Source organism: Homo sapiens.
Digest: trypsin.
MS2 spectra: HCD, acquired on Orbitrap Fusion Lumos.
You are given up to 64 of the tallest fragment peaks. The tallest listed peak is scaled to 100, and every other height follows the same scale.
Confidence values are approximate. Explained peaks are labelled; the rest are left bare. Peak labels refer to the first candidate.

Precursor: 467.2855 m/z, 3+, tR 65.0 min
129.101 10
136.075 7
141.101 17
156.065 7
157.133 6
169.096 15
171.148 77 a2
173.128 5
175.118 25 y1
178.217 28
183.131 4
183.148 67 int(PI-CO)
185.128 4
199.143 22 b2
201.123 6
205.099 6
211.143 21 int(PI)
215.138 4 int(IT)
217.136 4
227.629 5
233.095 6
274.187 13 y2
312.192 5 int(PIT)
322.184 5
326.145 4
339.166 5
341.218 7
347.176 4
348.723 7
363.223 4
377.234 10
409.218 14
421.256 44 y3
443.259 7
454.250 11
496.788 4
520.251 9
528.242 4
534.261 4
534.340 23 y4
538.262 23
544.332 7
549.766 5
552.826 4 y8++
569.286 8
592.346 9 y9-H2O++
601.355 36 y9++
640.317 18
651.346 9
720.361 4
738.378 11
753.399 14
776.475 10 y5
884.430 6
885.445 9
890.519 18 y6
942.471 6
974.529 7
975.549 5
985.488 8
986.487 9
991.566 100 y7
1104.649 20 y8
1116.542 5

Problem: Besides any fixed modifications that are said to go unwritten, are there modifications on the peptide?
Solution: Yes, this peptide has a diglycine remnant of ubiquitin on K7.

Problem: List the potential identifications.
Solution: VVPITNK(+114.04)LFVR
Conf.: firm
Runners-up: n/a

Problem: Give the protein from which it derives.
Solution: BTB/POZ domain-containing protein KCTD3 (KCTD3, Q9Y597), residues 504 to 514.

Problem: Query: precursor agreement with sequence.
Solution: Calculated m/z 467.2855 implies an error of 0.0 ppm.

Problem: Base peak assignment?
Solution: Peak at m/z 991.566, assigned y7: the last 7 residues (TNKLFVR), charge 1+.